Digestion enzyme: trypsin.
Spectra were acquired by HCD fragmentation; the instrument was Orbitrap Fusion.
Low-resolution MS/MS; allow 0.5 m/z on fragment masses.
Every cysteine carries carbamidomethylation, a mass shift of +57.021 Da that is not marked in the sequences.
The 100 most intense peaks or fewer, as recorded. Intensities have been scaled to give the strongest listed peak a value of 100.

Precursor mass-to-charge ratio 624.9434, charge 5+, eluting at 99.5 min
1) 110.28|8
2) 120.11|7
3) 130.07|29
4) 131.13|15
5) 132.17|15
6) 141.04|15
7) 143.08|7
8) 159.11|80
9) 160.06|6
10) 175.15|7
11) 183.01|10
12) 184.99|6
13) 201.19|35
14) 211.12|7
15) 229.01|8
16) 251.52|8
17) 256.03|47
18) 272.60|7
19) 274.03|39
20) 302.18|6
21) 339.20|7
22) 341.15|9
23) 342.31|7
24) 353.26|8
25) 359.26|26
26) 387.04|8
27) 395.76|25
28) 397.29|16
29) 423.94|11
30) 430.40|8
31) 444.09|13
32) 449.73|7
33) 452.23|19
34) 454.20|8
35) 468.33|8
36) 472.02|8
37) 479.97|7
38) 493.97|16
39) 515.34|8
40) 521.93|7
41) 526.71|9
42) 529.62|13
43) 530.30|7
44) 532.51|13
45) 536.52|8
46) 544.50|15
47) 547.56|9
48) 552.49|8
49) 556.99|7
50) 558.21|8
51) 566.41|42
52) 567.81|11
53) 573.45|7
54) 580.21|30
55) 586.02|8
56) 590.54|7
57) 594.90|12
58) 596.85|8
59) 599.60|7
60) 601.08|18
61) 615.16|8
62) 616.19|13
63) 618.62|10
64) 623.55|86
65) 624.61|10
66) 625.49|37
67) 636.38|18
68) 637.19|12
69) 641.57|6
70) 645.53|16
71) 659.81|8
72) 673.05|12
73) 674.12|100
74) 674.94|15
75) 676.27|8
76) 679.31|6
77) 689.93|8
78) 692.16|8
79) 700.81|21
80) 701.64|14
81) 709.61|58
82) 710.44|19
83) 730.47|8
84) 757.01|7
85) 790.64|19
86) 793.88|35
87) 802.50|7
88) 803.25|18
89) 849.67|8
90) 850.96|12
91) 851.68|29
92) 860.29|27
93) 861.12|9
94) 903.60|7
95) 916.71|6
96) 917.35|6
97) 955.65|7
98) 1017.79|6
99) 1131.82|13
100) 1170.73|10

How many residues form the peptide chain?
Peptide length = 29 residues.

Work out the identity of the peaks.
674.12 = y13^2+, 709.61 = y14^2+, 256.03 = b3-18, 566.41 = y10^2+, 274.03 = b3, 130.07 = y1-17, 860.29 = y16^2+, 359.26 = a4, 645.53 = b12^2+, 397.29 = y3, 141.04 = b2-18, 1131.82 = y10, 594.90 = y11^2+, 1170.73 = b22^2+ or y11-18, 387.04 = b4, 468.33 = y4, 110.28 = imm(H), 802.50 = y15^2+, 916.71 = y17^2+

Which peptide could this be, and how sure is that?
- GTDIPILHTVELLDWATGGPRPEALAHLK, confident, 98%

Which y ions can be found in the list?
y3, y4, y10, y11, y13, y14, y15, y16 and y17.

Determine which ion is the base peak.
The ion observed at m/z 674.12 is y13^2+. It represents the last 13 residues (TGGPRPEALAHLK), charge 2+.

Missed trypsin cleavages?
There are none.